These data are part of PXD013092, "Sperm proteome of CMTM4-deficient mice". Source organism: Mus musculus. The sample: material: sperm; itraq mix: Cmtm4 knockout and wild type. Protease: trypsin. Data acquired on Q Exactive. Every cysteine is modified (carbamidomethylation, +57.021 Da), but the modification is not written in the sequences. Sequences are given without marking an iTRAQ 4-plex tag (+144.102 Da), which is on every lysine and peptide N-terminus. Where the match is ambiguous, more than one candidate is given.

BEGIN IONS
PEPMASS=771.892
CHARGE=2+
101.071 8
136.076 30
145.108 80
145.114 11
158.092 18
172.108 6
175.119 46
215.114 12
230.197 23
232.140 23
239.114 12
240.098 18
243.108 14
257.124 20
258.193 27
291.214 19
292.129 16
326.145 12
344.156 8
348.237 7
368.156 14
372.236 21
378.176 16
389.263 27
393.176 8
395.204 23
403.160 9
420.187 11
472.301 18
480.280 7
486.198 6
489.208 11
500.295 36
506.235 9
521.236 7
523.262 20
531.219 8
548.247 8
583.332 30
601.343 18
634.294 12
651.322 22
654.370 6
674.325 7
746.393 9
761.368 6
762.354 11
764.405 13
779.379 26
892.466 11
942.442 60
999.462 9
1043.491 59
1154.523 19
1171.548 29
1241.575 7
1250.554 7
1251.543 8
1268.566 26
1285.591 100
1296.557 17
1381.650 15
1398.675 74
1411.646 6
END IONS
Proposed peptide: INQTYQQQYGR
Probability: 99%
Close rivals: none in contention
Modified residues: only the fixed ones
Molecular formula: C64[13C]3H103N20[15N]O21
Share of listed intensity explained: 75%
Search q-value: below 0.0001
From protein: Annexin A4 (Anxa4, P97429)
Residues: 124-134
Precursor neutral mass: 1541.769 Da
Peak annotations:
| m/z | ion |
|---|---|
| 101.071 | immonium Q |
| 136.076 | immonium Y |
| 145.108 | tag ion |
| 158.092 | y1-NH3 |
| 175.119 | y1 |
| 215.114 | y2-NH3 |
| 230.197 | a1 |
| 232.140 | y2 |
| 243.108 | internal NQ |
| 257.124 | internal QQ |
| 258.193 | b1 |
| 292.129 | internal YQ |
| 326.145 | internal NQT-H2O |
| 344.156 | internal NQT |
| 372.236 | b2 |
| 378.176 | y3-NH3 |
| 393.176 | internal QTY |
| 395.204 | y3 |
| 420.187 | internal YQQ |
| 472.301 | a3 |
| 500.295 | b3 |
| 506.235 | y4-NH3 |
| 521.236 | internal QTYQ |
| 523.262 | y4 |
| 548.247 | internal YQQQ |
| 583.332 | b4-H2O |
| 601.343 | b4 |
| 634.294 | y5-NH3 |
| 651.322 | y5 |
| 746.393 | b5-H2O |
| 762.354 | y6-NH3 |
| 764.405 | b5 |
| 779.379 | y6 |
| 892.466 | b6 |
| 942.442 | y7 |
| 1043.491 | y8 |
| 1154.523 | y9-NH3 |
| 1171.548 | y9 |
| 1268.566 | y10-NH3 |
| 1285.591 | y10 |